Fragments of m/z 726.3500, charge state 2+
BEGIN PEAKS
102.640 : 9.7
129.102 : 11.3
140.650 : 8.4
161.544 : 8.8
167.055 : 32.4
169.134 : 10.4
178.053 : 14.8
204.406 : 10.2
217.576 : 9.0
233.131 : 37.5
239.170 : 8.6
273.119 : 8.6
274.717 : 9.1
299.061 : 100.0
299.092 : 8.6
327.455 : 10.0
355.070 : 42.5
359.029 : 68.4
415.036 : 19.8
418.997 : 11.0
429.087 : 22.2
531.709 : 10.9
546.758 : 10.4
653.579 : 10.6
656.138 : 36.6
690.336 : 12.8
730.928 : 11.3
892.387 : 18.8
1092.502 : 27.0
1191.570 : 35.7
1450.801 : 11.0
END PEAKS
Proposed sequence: M[Oxidation]IVSLSDHYQSR
Match confidence: high, 90%
Modifications: oxidation on M1
Elemental formula: C61H98N18O21S
Share of listed intensity explained: 20%
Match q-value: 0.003
Measured neutral mass: 1450.685 Da
Interpreted peaks:
233.13,a2
546.76,y9 2+
892.39,y7
1092.50,y9
1191.57,y10

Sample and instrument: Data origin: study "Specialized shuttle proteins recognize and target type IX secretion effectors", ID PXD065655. Sample source (organism): Flavobacterium johnsoniae. Recorded for this sample: strain: CJ1827 (streptomycin-resistant derivative of ATCC 17061); material: cell lysate; medium: Casitone Yeast Extract (CYE); extract: anti-GFP co-immunoprecipitation after DSSO cross-linking. Digested with trypsin. Analysis was carried out on Q Exactive Plus. These are deconvoluted peaks, so an ion of higher charge, the precursor included, can appear at its 1+ m/z.